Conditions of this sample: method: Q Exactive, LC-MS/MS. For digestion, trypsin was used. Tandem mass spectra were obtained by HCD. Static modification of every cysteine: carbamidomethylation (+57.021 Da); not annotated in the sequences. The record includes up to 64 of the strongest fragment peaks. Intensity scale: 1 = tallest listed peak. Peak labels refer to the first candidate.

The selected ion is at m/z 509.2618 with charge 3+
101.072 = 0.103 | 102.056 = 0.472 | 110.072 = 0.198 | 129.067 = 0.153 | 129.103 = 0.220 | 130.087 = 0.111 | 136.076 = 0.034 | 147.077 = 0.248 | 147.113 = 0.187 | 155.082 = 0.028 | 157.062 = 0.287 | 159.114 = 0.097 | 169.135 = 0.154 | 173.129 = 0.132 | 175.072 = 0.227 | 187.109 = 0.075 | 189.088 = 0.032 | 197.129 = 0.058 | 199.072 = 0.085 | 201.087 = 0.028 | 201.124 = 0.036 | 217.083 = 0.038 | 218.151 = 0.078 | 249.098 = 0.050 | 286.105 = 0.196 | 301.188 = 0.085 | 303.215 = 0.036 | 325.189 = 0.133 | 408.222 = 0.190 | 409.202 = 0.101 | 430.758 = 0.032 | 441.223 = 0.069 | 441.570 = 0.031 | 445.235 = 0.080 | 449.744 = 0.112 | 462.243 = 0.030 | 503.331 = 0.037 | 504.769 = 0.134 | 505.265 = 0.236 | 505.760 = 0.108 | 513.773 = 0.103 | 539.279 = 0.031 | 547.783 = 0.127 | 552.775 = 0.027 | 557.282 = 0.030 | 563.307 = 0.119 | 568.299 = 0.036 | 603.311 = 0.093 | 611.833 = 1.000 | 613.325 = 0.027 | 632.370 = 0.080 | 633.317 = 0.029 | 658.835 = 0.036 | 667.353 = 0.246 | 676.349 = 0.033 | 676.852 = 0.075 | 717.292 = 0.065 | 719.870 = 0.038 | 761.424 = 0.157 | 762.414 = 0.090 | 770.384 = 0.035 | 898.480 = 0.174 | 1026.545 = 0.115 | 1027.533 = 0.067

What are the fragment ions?
  101.072 imm(Q)
  102.056 imm(E)
  110.072 imm(H)
  129.103 y1-H2O
  130.087 y1-NH3
  147.077 a2
  147.113 y1
  157.062 b2-H2O
  169.135 PV-CO internal
  173.129 SI-CO internal
  175.072 b2
  189.088 SE-CO internal
  197.129 PV internal
  199.072 SE-H2O internal
  201.124 SI internal
  217.083 SE internal
  286.105 b3-H2O
  303.215 y2
  325.189 PVQ internal
  408.222 y10³⁺
  441.223 y7-NH3²⁺
  449.744 y7²⁺
  503.331 y4
  504.769 y8-H2O²⁺
  505.265 y8-NH3²⁺
  513.773 y8²⁺
  563.307 y9²⁺
  611.833 y10²⁺
  632.370 y5
  667.353 y11-H2O²⁺
  676.349 y11²⁺
  719.870 y12²⁺
  761.424 y6
  898.480 y7
  1026.545 y8

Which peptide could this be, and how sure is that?
1. SSEPVQHEESIRK: very high, 99%